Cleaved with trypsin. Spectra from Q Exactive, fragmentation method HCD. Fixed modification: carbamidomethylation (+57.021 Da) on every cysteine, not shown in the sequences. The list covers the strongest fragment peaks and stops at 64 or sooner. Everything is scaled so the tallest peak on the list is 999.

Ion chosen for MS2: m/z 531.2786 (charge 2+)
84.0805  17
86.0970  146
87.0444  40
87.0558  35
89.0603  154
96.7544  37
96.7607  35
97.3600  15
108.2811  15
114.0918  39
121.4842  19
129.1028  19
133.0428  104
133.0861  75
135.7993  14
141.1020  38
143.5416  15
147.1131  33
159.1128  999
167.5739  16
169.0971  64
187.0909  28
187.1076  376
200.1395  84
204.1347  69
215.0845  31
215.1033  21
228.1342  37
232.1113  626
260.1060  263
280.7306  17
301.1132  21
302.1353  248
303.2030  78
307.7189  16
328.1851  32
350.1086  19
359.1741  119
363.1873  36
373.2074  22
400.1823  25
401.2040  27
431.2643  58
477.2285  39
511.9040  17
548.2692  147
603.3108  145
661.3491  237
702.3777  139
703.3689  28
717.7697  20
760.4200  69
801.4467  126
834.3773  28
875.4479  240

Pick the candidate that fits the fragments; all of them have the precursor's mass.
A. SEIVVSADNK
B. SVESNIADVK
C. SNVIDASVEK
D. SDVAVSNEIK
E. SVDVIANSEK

It's E: SVDVIANSEK. Match counts for b and y ions: 1 for A, 3 for B, 1 for C, 3 for D and 10 for E.

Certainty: confident, 99%
Assigned peaks: y1 = 147.1131, y3 = 363.1873, y4 = 477.2285, y5 = 548.2692, y6 = 661.3491, y7 = 760.4200, y8 = 875.4479, b2 = 187.1076, b3 = 302.1353, b4 = 401.2040, y1-H2O = 129.1028, b2-H2O = 169.0971, a2 = 159.1128, a4 = 373.2074, int. VD = 215.1033, int. DVI = 328.1851, imm. K-NH3 = 84.0805, imm. L/I = 86.0970, imm. N = 87.0558